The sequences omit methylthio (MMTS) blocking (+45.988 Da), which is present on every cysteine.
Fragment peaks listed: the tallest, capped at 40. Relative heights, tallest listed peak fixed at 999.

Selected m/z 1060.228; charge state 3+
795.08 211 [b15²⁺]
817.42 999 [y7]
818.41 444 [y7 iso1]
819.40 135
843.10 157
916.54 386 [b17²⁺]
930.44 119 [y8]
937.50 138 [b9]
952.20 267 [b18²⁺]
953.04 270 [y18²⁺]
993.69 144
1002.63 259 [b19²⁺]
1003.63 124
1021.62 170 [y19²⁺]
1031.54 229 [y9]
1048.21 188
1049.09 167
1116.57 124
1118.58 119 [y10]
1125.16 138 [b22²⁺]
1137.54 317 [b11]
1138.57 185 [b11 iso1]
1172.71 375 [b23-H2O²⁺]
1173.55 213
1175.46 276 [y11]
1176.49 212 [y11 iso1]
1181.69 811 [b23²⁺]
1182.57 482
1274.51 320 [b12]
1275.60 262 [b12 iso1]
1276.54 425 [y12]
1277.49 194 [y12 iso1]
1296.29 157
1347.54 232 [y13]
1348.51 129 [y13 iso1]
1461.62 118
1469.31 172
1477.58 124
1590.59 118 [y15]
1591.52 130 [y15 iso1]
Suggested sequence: [Acetyl]-SVAATRPIVTVHGEKNEATGSTIPMPAVFR, probability 90%
Chemical formula: C139H228N40O43S; Monoisotopic mass: 3177.6605 Da; Protein's organism: Bemisia tabaci; Observed mass: 3177.662 Da

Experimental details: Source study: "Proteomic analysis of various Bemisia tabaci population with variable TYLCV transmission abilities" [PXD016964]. Sample source (organism): Bemisia tabaci. Sample details: material: whole adult insects; medium: cotton seedlings. Proteins were subjected to digestion with trypsin. Instrument for these spectra: LTQ Orbitrap Velos. The fragment scans are low resolution (about ±0.5 m/z).